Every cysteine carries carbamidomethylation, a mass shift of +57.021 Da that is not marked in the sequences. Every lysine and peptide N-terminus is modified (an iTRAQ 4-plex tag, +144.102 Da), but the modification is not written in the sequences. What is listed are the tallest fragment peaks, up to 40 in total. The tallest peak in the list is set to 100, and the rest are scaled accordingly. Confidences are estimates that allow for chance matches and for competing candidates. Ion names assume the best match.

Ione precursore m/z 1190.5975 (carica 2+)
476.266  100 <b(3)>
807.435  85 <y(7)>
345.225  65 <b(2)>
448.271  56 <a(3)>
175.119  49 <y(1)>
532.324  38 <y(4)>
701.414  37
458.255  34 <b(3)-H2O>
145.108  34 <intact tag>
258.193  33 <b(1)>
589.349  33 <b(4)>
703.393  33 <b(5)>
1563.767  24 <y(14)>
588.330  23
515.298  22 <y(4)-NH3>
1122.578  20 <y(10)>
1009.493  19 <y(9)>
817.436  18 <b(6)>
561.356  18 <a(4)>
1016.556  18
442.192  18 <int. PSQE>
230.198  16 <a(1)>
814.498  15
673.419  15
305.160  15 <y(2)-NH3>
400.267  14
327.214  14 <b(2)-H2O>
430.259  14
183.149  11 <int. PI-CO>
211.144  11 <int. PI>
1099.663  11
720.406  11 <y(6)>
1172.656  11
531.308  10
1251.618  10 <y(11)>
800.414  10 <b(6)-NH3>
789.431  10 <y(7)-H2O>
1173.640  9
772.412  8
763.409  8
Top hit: ISMINNPSQEISDSSTPIFR (99%)
Precursor error: -2.4 ppm
Bonds covered: 13 of 19
Measured neutral mass: 2379.180 Da
Residues the ladder does not order: P7-Q9, S12-D13, S15-T16, P17-F19

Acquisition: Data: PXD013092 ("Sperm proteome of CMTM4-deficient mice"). Species: Mus musculus. Conditions of this sample: material: sperm; itraq mix: Cmtm4 knockout and wild type. Digestion enzyme: trypsin. For these measurements the instrument was Q Exactive.